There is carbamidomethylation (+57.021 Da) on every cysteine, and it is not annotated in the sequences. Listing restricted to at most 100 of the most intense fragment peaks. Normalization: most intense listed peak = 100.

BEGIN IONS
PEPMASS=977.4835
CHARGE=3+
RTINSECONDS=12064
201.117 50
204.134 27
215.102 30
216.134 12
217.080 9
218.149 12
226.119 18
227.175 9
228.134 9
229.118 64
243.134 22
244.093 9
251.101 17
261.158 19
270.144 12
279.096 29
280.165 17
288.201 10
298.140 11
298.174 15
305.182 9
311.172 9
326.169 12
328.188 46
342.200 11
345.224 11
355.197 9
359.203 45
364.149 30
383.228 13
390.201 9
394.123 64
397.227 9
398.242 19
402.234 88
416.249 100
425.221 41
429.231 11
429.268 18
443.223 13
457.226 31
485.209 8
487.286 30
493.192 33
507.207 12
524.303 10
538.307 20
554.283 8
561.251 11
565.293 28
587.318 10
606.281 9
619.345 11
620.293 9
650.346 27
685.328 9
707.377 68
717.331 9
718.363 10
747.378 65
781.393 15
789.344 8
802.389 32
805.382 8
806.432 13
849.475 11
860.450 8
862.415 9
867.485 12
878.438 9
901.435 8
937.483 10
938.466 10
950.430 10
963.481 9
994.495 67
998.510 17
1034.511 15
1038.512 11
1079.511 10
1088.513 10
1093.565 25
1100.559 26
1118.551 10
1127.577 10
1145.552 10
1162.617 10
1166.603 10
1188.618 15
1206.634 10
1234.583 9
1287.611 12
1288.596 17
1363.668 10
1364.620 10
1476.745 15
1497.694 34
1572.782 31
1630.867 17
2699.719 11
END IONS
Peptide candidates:
#1 VDYDLIDISLASKPEWFLEMYPTGK: high, 90%
Modifications: none
Precursor error: -5.9 ppm
Bonds covered: 10 of 24
Precursor neutral mass: 2929.429 Da
Residues the ladder does not order: V1-D2, Y3-D4, I6-S9, L10-K13, P14-F17, L18-M20, G24-K25
Annotation: 204.134 (y2), 215.102 (b2), 305.182 (y3), 402.234 (y4), 493.192 (b4), 565.293 (y5), 606.281 (b5), 938.466 (y8), 1034.511 (b9), 1497.694 (y12)

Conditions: Origin (species): Schistosoma mansoni. Conditions of this sample: material: male head; time: adult, 45 days after mouse infection; sex: male. enzyme=trypsin.